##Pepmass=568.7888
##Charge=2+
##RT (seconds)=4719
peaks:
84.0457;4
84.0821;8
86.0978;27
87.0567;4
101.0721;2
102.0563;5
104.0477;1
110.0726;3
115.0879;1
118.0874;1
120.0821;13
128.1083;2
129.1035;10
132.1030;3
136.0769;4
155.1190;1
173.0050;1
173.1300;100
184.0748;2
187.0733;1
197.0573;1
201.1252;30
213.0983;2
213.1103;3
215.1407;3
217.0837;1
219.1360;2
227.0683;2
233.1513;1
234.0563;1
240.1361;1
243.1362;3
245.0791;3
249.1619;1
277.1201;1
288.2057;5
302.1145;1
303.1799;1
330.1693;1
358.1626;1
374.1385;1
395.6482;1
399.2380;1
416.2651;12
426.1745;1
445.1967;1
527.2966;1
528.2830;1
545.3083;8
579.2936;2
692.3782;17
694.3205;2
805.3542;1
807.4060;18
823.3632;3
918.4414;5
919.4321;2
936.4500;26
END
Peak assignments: {"imm E-H2O": 84.0457, "imm L/I": 86.0978, "imm Q": 101.0721, "imm E": 102.0563, "imm F": 120.0821, "y1": 132.1030, "a2": 173.1300, "b2": 201.1252, "internal-LE-CO": 215.1407, "internal-ED-CO": 217.0837, "internal-ED-H2O": 227.0683, "internal-LE": 243.1362, "internal-ED": 245.0791, "internal-FE": 277.1201, "y2": 288.2057, "b3": 330.1693, "internal-LED": 358.1626, "y3-NH3": 399.2380, "y3": 416.2651, "b4": 445.1967, "y4-H2O": 527.2966, "y4-NH3": 528.2830, "y4": 545.3083, "y5": 692.3782, "y6": 807.4060, "y7-H2O": 918.4414, "y7-NH3": 919.4321, "y7": 936.4500}
Plausible peptides: {"SLEDFEQRL": "99%"}
Calculated monoisotopic mass: 1135.5510 Da | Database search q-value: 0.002 | Neutral mass: 1135.563 Da | Residues whose order the peaks leave open: S1-L2

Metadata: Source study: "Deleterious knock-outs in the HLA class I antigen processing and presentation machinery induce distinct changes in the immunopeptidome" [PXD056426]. The analysed material came from Homo sapiens. Sample conditions: strain: HAP1; material: cultured cells; extract: HLA class I immunopeptides (W6/32 immunoprecipitation). Digestion enzyme: none used. Instrument and fragmentation method: Q Exactive HF, HCD.